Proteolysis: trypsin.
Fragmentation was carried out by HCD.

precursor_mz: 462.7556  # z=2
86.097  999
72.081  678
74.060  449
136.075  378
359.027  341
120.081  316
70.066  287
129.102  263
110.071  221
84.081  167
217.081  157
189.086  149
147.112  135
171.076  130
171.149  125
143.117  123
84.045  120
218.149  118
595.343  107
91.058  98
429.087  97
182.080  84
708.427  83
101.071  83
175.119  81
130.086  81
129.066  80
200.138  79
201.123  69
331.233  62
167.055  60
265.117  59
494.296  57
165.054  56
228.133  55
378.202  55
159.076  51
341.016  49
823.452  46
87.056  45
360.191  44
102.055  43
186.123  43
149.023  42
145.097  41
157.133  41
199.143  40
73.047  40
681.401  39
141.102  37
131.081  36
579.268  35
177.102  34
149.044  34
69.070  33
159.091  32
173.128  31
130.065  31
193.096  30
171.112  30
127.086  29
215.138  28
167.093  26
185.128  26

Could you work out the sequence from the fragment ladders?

The precursor appears at m/z 462.7556 with charge 2+; its neutral mass is 923.497 Da.

y series, read from the C-terminus, starting from water plus a proton (19.018):
y1 147.112: +128.094 = K
y2 218.149: +71.037 = A
y3 331.233: +113.084 = L/I
y4 494.296: +163.063 = Y
y5 595.343: +101.047 = T
y6 708.427: +113.084 = L/I
y7 823.452: +115.025 = D
Gap from the last y ion to MH+: 101.05 = T

The peptide assignment is TDITYLAK, for which the calculated mass is 923.496 Da. These steps cannot tell L from I.

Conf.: 99%
Peak assignments: y1 at 147.11 | y2 at 218.15 | y3 at 331.23 | y4 at 494.30 | y5 at 595.34 | y6 at 708.43 | y7 at 823.45 | b2 at 217.08 | y1-H2O at 129.10 | y1-NH3 at 130.09 | y2-H2O at 200.14 | y2-NH3 at 201.12 | a1 at 74.06 | a2 at 189.09 | internal ITY-H2O at 360.19 | internal ITY at 378.20 | immonium K-NH3 at 84.08 | immonium L/I at 86.10 | immonium Y at 136.08